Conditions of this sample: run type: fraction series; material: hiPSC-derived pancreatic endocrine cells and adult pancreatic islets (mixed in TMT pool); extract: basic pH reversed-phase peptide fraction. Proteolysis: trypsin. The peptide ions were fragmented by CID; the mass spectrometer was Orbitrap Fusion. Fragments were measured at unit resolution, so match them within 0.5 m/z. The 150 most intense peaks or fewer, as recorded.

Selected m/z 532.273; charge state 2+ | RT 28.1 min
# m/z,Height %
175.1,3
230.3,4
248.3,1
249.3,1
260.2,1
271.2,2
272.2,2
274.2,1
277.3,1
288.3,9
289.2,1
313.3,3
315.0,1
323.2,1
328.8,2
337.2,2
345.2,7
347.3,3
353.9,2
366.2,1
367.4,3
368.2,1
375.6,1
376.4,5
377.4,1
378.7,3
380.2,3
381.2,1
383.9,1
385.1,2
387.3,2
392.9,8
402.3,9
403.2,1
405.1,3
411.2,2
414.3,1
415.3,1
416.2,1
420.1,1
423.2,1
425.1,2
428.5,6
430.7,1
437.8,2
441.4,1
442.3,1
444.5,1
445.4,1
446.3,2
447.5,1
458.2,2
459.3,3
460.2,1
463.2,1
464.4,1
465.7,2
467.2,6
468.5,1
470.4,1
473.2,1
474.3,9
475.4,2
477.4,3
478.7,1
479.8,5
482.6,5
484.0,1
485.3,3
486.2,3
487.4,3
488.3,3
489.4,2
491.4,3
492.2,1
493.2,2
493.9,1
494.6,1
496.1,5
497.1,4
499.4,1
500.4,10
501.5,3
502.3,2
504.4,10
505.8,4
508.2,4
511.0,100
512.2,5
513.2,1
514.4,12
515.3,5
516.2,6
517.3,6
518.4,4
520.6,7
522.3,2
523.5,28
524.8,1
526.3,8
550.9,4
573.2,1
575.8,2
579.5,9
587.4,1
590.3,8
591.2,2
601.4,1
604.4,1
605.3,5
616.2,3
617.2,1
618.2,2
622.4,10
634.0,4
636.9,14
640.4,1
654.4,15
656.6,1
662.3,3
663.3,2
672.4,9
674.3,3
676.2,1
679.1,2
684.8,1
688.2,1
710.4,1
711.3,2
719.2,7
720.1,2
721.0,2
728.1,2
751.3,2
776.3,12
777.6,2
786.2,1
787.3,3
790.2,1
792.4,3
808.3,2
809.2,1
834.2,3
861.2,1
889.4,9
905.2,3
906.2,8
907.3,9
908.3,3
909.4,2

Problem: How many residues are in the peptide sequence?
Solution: Number of residues: 7.

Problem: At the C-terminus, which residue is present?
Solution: Arginine [R].

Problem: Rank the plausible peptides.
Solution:
#1 [+229.1629]-DEMGNLR 0.99

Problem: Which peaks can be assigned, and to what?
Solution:
y1+	175.1
y2+	288.3
b1+	345.2
y3+	402.3
y3+ 13C	403.2
a2+	446.3
y4+	459.3
b2+	474.3
b2+ 13C	475.4
p-H2O++	523.5
y5+	590.3
y5+ 13C	591.2
b3+	605.3
b4+	662.3
b5+	776.3
b6+	889.4

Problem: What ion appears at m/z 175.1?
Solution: mz=175.1; ion=y1+; description=the last residue (R), charge 1+